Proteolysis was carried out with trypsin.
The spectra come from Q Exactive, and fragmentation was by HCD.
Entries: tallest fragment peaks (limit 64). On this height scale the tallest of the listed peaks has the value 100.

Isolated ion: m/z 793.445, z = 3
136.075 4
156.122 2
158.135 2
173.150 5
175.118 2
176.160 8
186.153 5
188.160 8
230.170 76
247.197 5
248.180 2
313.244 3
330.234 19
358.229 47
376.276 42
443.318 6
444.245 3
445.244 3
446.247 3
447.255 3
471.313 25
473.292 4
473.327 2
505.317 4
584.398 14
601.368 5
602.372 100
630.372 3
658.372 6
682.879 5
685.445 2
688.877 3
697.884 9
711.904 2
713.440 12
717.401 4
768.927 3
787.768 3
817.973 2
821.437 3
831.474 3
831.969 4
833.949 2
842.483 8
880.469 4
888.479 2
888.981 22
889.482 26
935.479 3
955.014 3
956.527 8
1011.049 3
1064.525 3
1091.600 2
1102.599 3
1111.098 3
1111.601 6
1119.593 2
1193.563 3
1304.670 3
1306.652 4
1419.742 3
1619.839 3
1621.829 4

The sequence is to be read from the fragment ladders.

Since the precursor at m/z 793.445 has charge 3+, its neutral mass is 2377.313 Da.

Here is the y series, read from the C-terminus and starting from water plus a proton (19.018):
y1 376.276: +357.258 = K(+229.16)
y2 505.317: +129.041 = E
y3 602.372: +97.055 = P
y4 717.401: +115.029 = D
The gap from the last y ion to the whole peptide (MH+) is 1660.92, which corresponds to an unresolved gap

b series, N-terminal residue first, counted from a proton (1.007):
b1 358.229: +357.222 = Q with the terminal +229.16
b2 471.313: +113.084 = L/I
b3 584.398: +113.085 = L/I
b4 713.440: +129.042 = E
b5 842.483: +129.043 = E
b6 956.527: +114.044 = N
b7 1119.593: +163.066 = Y
b9 1304.670: +185.077 = a mass that would fit A + N, or G + Q

b 1304.670 plus y 717.401 differs from the neutral mass plus two protons by 357.26 = K(+229.16)

From these steps alone: (tmt)-QLLEENY[185.077 Da]K(tmt)DPEK(tmt). Each L may be isoleucine.

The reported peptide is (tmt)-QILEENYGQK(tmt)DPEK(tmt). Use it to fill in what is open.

185.077: GQ, 185.080 by calculation
Its calculated mass is 2377.310 Da, and the precursor gives 2377.313.

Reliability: 99%
Fragment annotation:
136.075 Imm-Y
230.170 whole tag
330.234 a1
358.229 b1
376.276 y1
443.318 a2
471.313 b2
473.292 internal K(tmt)D
505.317 y2
584.398 b3
602.372 y3
630.372 y7^2
658.372 internal GQK(tmt)D
685.445 a4
711.904 y8^2
713.440 b4
717.401 y4
768.927 y9^2
787.768 p-17^3
831.474 b10^2
831.969 b10^2 13C
842.483 b5
880.469 b11-17^2
888.981 b11^2
889.482 b11^2 13C
956.527 b6
1011.049 y13^2
1091.600 a7
1119.593 b7
1304.670 b9